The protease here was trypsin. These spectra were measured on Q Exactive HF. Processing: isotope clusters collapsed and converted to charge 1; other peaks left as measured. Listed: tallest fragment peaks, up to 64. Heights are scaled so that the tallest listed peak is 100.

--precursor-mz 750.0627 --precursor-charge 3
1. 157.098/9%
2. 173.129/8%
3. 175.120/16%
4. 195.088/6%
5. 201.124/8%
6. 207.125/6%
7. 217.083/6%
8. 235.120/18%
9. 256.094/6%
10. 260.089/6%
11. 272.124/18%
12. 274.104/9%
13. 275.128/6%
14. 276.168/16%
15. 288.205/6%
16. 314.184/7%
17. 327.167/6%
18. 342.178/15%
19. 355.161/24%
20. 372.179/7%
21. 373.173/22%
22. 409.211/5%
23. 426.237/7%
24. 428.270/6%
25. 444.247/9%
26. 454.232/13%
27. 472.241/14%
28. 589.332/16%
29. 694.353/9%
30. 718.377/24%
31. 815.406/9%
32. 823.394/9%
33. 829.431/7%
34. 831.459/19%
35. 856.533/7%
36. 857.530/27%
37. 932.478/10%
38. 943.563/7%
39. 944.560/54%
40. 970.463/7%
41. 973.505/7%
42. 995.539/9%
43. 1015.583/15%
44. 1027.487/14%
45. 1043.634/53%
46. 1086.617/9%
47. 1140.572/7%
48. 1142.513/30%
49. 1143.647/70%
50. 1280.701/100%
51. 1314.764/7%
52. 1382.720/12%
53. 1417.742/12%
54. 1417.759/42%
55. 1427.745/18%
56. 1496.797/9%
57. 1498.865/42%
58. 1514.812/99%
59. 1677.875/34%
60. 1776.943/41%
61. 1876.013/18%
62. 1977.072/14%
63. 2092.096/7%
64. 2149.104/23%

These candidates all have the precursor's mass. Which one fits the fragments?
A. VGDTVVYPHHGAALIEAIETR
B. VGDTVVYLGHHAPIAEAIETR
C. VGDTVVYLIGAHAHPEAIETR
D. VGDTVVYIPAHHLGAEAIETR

Chosen: A (VGDTVVYPHHGAALIEAIETR).

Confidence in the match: very strong, 99%
Fragment assignments:
m/z 1280.70: y12
m/z 1514.81: y14
m/z 1143.65: y11
m/z 1417.76: y13
m/z 1776.94: y16
m/z 1677.88: y15
m/z 718.38: y6
m/z 355.16: b4-H2O
m/z 2149.10: y20
m/z 373.17: b4
m/z 831.46: y7
m/z 235.12: internal PH
m/z 1876.01: y17
m/z 272.12: b3
m/z 589.33: y5
m/z 276.17: y2
m/z 175.12: y1
m/z 1015.58: y9
m/z 472.24: b5
m/z 1977.07: y18
m/z 454.23: b5-H2O
m/z 157.10: b2
m/z 444.25: a5
m/z 1496.80: y14-H2O
m/z 274.10: internal GDT
m/z 1086.62: y10
m/z 201.12: internal TV
m/z 173.13: internal TV-CO
m/z 372.18: internal PHH
m/z 2092.10: y19
m/z 217.08: internal DT
m/z 195.09: internal HG
m/z 256.09: internal GDT-H2O
m/z 207.13: internal PH-CO
m/z 275.13: internal HH